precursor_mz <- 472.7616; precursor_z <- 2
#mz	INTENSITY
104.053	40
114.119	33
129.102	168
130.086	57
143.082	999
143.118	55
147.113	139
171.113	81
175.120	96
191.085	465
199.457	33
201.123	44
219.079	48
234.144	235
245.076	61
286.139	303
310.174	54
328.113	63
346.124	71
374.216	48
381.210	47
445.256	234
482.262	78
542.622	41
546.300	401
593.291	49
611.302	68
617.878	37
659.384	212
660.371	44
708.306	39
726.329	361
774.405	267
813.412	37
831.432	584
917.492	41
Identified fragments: 143.082 internal AA; 143.118 a2; 171.113 b2; 175.120 y1; 286.139 b3; 374.216 y3; 381.210 b4-H2O; 445.256 y4; 482.262 b5-H2O; 546.300 y5; 659.384 y6; 774.405 y7; 813.412 y8-H2O; 831.432 y8
Possible sequences:
  IGDLTAAQR: secure, 99%
Formula: C39H69N13O14 | Mass error: -0.0 ppm | Explained intensity: 61% | Backbone bonds with an ion: 7 of 8 | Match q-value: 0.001 | Source protein: Glucuronoxylanase XynC (ynfF, Q70K02) | Species: Bacillus amyloliquefaciens | Peptide ends: one end was not made by the enzyme | Stretches of unproven order: A7-Q8

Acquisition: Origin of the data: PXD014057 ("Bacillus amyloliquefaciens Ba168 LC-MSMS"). This one is from Bacillus amyloliquefaciens. The sample: strain: Ba168 (CGMCC 6462); material: culture supernatant proteins; medium: inorganic nitrogen medium (glucose, ammonium sulfate); time: 72 h; extract: ammonium sulfate precipitate, tryptic digest. Protease used: trypsin. Source instrument: Q Exactive.